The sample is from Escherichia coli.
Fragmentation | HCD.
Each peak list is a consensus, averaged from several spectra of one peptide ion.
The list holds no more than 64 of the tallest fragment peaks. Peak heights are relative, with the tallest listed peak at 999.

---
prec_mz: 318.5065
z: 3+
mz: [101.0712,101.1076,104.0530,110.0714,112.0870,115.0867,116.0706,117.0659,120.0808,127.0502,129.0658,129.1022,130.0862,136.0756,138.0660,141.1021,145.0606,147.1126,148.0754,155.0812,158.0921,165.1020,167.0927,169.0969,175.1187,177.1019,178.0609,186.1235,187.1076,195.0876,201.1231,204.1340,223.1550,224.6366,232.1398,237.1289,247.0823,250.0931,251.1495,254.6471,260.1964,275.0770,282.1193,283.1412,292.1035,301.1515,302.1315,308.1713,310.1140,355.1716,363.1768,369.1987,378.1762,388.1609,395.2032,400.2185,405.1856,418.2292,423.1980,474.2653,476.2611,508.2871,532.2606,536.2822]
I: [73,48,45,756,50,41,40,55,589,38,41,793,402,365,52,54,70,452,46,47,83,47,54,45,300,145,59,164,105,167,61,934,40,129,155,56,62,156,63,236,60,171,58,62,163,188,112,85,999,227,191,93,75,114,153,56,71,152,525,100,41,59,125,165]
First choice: DGHLIVN[Deamidated]GK
Probability: 0.99
Mods: deamidation on N7
Monoisotopic mass: 952.4978 Da
Bonds covered: 5 of 8
From protein: Glyceraldehyde-3-phosphate dehydrogenase A (gapA, P0A9B2)
Position in protein: 62-70
Species: Escherichia coli
Order not fixed by the main ion series: D1-H3, V6-N7
Interpreted peaks: b3 310.1140 | y2 204.1340 | y1-H2O 129.1022 | immonium H 110.0714 | b4 423.1980 | y1 147.1126 | y1-NH3 130.0862 | y3-H2O 301.1515 | int(GH) 195.0876 | b5 536.2822 | y2-H2O 186.1235 | b3-H2O 292.1035 | a4 395.2032 | y4 418.2292 | y3-NH3 302.1315 | y2-NH3 187.1076 | int(GHL) 308.1713 | b4-H2O 405.1856 | a2 145.0606 | int(HL) 251.1495 | a5 508.2871 | a3 282.1193 | y4-H2O 400.2185 | int(GH-CO) 167.0927 | immonium K 101.1076 | int(HL-CO) 223.1550